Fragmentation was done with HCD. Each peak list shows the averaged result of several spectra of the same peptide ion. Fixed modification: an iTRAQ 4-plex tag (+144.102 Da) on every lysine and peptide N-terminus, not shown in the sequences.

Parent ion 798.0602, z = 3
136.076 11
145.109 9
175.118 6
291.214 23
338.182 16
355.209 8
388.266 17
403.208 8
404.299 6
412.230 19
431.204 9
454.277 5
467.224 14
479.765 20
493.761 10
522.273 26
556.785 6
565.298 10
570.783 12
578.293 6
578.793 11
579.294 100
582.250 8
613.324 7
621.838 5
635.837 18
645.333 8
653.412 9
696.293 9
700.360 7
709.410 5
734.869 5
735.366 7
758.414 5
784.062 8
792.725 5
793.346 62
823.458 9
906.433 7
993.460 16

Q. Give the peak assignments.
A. y1 +R 175.118, y2 +Y 338.182, y3 +E 467.224, y4 +D 582.250, y5 +N 696.293, y6 +P 793.346, y7 +L 906.433, y8 +S 993.460, b3 +KYE 709.410, b3²⁺ 355.209, b4 +N 823.458, b4²⁺ 412.230, b5²⁺ +Y 493.761, b6²⁺ +G 522.273, b7²⁺ +N 579.294, b8²⁺ +L 635.837, b9²⁺ +E 700.360, b7-NH3²⁺ 570.783, b10-H2O²⁺ 734.869, b10-NH3²⁺ 735.366, Imm-Y 136.076, tag ion 145.109

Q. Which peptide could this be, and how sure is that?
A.
  KYENYGNLESLPNDEYR (confident, 99%)

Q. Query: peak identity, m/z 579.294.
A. That's b7²⁺ at m/z 579.294, in other words the first 7 residues (KYENYGN), charge 2+.

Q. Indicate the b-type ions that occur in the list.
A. b3, b4, b5, b6, b7, b8 and b9.

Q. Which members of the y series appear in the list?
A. y1, y2, y3, y4, y5, y6, y7 and y8.